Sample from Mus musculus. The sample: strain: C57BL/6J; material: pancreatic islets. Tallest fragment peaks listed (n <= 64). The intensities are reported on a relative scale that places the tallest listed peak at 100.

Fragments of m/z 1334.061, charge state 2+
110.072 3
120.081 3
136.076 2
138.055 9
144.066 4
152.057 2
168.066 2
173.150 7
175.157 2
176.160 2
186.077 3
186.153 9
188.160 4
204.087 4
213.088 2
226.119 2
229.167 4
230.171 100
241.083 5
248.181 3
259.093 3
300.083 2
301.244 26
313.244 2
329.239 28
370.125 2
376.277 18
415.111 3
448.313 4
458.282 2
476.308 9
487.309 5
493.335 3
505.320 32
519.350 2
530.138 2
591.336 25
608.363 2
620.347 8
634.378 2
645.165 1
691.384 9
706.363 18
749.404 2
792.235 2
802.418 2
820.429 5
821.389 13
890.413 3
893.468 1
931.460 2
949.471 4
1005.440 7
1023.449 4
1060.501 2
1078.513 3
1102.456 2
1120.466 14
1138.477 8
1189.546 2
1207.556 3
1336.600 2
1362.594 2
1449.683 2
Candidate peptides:
#1 (tmt)-VFDDDS(ph)DDIEEEEEADEK(tmt) [99%]
Modified residues: a TMT 6/10/11-plex tag on the N-terminus, phosphorylation on S6 and a TMT 6/10/11-plex tag on K18; Matched intensity: 77%; Source protein: 17S U2 SnRNP complex component HTATSF1 (Htatsf1, Q8BGC0); Position in protein: 640-657; Organism: Mus musculus; Measured neutral mass: 2666.107 Da
Matched peaks:
| m/z | ion |
|---|---|
| 120.081 | imm F |
| 230.171 | tag ion |
| 241.083 | EE-18 internal |
| 259.093 | EE internal |
| 301.244 | a1 |
| 329.239 | b1 |
| 376.277 | y1 |
| 448.313 | a2 |
| 476.308 | b2 |
| 487.309 | y2-18 |
| 505.320 | y2 |
| 591.336 | b3 |
| 620.347 | y3 |
| 691.384 | y4 |
| 706.363 | b4 |
| 802.418 | y5-18 |
| 820.429 | y5 |
| 821.389 | b5 |
| 890.413 | b6-98 |
| 931.460 | y6-18 |
| 949.471 | y6 |
| 1005.440 | b7-98 |
| 1060.501 | y7-18 |
| 1078.513 | y7 |
| 1120.466 | b8-98 |
| 1189.546 | y8-18 |
| 1207.556 | y8 |
| 1336.600 | y9 |
| 1362.594 | b10-98 |
| 1449.683 | y10 |